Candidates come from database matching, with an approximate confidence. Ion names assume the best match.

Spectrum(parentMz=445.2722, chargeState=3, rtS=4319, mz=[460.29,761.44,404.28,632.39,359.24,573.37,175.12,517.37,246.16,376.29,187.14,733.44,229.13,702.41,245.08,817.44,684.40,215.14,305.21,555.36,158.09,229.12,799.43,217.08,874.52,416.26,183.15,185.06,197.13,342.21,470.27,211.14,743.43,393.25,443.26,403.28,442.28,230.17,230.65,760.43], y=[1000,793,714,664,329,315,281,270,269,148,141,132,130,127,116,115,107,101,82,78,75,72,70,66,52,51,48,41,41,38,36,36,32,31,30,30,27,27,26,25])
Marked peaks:
175.12 y1 +R
246.16 y2 +A
359.24 y3 +L
460.29 y4 +T
230.65 y4^2+
573.37 y5 +L
702.41 y6 +E
817.44 y7 +D
404.28 b1 +(+304.21)-V
517.37 b2 +L
632.39 b3 +D
761.44 b4 +E
874.52 b5 +L
158.09 y1-NH3
229.13 y2-NH3
342.21 y3-NH3
442.28 y4-H2O
443.26 y4-NH3
555.36 y5-H2O
684.40 y6-H2O
799.43 y7-H2O
743.43 b4-H2O
376.29 a1
733.44 a4
187.14 int LT-CO
197.13 int LT-H2O
215.14 int LT
217.08 int DE-CO
229.12 int LD
245.08 int DE
305.21 whole tag
Rank 1: (+304.21)-VLDELTLAR 0.99
Modified residues: a TMTpro tag on the N-terminus; Precursor error: +0.8 ppm; Bond coverage: 8 of 8; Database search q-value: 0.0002; Neutral mass: 1332.795 Da; Stretches of unproven order: none

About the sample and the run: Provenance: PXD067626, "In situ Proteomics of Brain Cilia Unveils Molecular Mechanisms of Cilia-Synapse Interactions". The sample was prepared from Mus musculus. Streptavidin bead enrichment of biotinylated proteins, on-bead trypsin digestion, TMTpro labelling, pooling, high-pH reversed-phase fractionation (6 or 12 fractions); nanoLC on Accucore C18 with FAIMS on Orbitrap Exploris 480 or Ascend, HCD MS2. Sample details: extract: streptavidin-enriched biotinylated proteins; fraction: fraction 5. Proteins were proteolysed with trypsin. Fragmentation was carried out by HCD.